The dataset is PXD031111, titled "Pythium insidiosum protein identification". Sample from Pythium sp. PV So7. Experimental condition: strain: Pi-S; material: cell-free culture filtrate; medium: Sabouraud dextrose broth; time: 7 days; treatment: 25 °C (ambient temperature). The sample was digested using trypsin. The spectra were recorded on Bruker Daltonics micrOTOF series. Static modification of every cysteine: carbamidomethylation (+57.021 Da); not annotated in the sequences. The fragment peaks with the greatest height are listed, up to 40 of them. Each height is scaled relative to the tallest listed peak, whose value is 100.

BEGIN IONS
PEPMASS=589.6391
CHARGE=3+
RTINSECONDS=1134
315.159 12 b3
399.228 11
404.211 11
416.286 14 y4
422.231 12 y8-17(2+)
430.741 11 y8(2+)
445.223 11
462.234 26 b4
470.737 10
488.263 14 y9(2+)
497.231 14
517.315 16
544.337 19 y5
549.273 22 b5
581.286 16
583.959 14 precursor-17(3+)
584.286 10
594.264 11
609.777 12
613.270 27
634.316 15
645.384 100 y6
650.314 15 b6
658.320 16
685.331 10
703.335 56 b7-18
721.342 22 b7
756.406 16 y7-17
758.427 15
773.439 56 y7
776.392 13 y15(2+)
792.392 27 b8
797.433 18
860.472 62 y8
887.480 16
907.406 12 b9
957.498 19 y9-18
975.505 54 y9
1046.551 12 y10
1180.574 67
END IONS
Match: SQVFSTAADSQTQVGIK (high)
PTMs: none; Theoretical neutral mass: 1765.8846 Da; Mass error: +6.1 ppm; Bonds covered: 12 of 16; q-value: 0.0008; Measured neutral mass: 1765.895 Da; Stretches of unproven order: S1-Q2, V14-K17